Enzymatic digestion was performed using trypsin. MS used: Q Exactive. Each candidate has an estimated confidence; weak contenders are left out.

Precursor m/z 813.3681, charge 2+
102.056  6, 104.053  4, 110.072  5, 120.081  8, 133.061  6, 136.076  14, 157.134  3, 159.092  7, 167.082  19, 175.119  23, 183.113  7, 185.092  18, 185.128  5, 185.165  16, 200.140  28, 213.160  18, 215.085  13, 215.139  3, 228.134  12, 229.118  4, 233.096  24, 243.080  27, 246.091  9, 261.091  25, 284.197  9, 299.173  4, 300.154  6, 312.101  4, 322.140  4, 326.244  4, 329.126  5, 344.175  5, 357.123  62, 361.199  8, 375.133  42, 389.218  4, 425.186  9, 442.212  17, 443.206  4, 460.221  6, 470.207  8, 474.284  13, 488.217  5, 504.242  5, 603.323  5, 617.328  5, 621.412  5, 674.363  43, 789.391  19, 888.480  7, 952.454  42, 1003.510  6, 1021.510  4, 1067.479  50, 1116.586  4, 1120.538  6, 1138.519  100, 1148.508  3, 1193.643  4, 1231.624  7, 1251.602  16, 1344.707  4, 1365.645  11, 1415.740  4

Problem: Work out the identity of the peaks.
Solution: 102.056 a1, 104.053 M immonium, 136.076 Y immonium, 157.134 int IA-CO, 159.092 W immonium, 175.119 y1, 185.128 int IA, 200.140 int NI-CO, 228.134 int NI, 233.096 a2, 243.080 b2-H2O, 246.091 int MN, 261.091 b2, 299.173 int NIA, 300.154 int IAD, 344.175 y2-NH3, 357.123 b3-H2O, 361.199 y2, 375.133 b3, 460.221 a4, 470.207 b4-H2O, 474.284 y3, 488.217 b4, 603.323 y4, 674.363 y5, 789.391 y6, 952.454 y7, 1067.479 y8, 1138.519 y9, 1251.602 y10, 1365.645 y11

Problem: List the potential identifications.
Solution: EMNIADYDAELWR - 99%